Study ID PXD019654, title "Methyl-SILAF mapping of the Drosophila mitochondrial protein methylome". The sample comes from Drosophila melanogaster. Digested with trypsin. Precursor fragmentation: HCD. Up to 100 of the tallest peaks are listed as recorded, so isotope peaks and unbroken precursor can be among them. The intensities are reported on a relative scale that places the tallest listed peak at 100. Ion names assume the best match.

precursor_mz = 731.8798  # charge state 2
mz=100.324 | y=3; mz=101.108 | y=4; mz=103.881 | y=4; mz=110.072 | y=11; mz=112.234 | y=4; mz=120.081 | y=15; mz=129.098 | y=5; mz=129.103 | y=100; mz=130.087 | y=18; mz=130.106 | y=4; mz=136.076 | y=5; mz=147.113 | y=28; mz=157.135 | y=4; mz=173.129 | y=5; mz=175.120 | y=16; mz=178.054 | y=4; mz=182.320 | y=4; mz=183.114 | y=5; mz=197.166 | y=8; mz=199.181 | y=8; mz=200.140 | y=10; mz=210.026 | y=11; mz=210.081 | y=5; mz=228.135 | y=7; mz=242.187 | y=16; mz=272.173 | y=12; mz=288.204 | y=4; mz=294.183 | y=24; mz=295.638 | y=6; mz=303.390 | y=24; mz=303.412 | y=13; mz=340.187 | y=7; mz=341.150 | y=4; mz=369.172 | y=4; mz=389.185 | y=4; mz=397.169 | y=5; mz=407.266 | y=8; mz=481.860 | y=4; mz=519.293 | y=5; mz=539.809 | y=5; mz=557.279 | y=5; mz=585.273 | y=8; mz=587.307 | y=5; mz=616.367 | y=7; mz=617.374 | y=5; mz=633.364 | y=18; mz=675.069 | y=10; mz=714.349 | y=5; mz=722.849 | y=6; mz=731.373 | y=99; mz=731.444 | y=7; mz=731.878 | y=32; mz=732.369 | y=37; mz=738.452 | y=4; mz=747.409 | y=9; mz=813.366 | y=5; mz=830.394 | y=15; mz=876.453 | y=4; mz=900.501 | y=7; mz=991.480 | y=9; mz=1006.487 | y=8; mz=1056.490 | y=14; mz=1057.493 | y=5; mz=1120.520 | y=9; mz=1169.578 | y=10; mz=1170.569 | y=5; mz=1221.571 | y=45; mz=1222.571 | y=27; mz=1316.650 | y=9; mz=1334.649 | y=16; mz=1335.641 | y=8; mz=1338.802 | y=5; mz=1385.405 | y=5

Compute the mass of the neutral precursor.
First m/z − 1.00728, then × 2: 1461.745 Da.

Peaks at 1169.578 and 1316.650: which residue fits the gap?
Between the peaks lies a gap of 147.072, matching phenylalanine (F), for which the residue mass is 147.068.

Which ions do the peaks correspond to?
y1: 147.11
y2: 294.18
y3: 407.27
y5: 633.36
y6: 747.41
y7: 876.45
y8: 991.48
y9: 1120.52
y10: 1221.57
y11: 1334.65
b2: 242.19
b5: 587.31
b7: 830.39
b9: 1056.49
b10: 1169.58
b11: 1316.65
y1-H2O: 129.10
y1-NH3: 130.09
b7-NH3: 813.37
a1: 101.11
parent++: 731.88
internal PEL: 340.19
internal ENP: 341.15
immonium F: 120.08
y1-H2O 13C: 130.11
b9 13C: 1057.49
y10 13C: 1222.57
y11 13C: 1335.64

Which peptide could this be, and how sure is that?
1. KLTEDENPELFK [very strong]

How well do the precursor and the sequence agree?
Calculated m/z: 731.8748; error: +6.8 ppm.

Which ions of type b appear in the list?
b2, b5, b7, b9, b10 and b11.

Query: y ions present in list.
y1, y2, y3, y5, y6, y7, y8, y9, y10 and y11.

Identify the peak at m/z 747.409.
The ion y6 accounts for m/z 747.409: the last 6 residues (NPELFK), charge 1+.